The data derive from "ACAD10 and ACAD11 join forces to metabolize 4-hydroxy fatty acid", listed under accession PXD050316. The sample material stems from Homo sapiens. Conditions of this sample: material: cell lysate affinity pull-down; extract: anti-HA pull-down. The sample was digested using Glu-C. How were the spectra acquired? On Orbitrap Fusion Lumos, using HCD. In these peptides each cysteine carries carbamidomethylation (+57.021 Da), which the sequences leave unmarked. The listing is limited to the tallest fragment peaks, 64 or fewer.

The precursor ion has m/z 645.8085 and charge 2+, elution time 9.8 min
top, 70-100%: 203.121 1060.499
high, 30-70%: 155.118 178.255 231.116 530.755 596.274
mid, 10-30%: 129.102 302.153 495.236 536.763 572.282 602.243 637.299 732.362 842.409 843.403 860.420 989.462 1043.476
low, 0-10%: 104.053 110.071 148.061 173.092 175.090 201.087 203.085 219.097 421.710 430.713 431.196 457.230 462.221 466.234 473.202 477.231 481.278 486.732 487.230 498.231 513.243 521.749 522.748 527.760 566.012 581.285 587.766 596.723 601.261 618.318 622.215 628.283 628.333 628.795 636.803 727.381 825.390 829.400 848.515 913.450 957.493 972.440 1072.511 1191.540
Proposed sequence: VMAEQNRKDAE (confidence 99%)
PTMs: none; Elemental formula: C51H87N17O20S; Explained intensity: 75%; Bonds covered: 10 of 10; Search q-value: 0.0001; Source protein: Keratin, type I cytoskeletal 19 (KRT19, P08727); Location: 258-268; Precursor neutral mass: 1289.602 Da; Residues whose order the peaks leave open: none
Fragment assignments:
ion	m/z
imm M	104.053
y1	148.061
internal MA-CO	175.090
y2-H2O	201.087
internal MA	203.085
a2	203.121
y2	219.097
b2	231.116
b3	302.153
y7-H2O++	421.710
y7++	430.713
b4	431.196
y4	462.221
y8++	495.236
y9-H2O++	521.749
b9-H2O++	527.760
y9++	530.755
b9++	536.763
b10++	572.282
y10-NH3++	587.766
y10++	596.274
y5	618.318
prec-H2O++	636.803
prec-NH3++	637.299
y6	732.362
b7	829.400
y7-H2O	842.409
y7-NH3	843.403
y7	860.420
b8	957.493
y8-NH3	972.440
y8	989.462
y9-NH3	1043.476
y9	1060.499
b9	1072.511
y10	1191.540